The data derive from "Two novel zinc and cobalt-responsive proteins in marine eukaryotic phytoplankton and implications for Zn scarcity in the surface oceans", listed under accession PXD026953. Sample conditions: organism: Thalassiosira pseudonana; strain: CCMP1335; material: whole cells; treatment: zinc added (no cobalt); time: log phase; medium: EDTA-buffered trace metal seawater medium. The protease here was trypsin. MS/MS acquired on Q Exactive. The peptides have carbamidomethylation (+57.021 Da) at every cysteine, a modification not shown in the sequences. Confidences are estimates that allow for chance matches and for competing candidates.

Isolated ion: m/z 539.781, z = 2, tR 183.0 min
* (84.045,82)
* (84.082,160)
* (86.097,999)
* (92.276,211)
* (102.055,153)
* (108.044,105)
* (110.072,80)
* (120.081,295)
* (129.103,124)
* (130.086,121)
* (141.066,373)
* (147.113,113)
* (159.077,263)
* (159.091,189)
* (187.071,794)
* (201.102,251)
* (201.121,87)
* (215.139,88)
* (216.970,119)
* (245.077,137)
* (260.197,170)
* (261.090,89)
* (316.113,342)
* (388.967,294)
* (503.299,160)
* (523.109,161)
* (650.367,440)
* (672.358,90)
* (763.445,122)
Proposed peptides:
#1 ADEIFGWLK	99%
Mods: none
Explained intensity: 71%
Protein match: Enoyl reductase (ER) domain-containing protein (THAPSDRAFT_32955, B8BXD9)
Interpreted peaks:
* (84.045,82) = Imm-E-H2O
* (84.082,160) = Imm-K-NH3
* (86.097,999) = Imm-L/I
* (92.276,211) = ?
* (102.055,153) = Imm-E
* (108.044,105) = ?
* (110.072,80) = ?
* (120.081,295) = Imm-F
* (129.103,124) = y1-H2O
* (130.086,121) = y1-NH3
* (141.066,373) = ?
* (147.113,113) = y1
* (159.077,263) = a2
* (159.091,189) = Imm-W
* (187.071,794) = b2
* (201.102,251) = ?
* (201.121,87) = ?
* (215.139,88) = ?
* (216.970,119) = ?
* (245.077,137) = int(DE)
* (260.197,170) = y2
* (261.090,89) = ?
* (316.113,342) = b3
* (388.967,294) = ?
* (503.299,160) = y4
* (523.109,161) = ?
* (650.367,440) = y5
* (672.358,90) = ?
* (763.445,122) = y6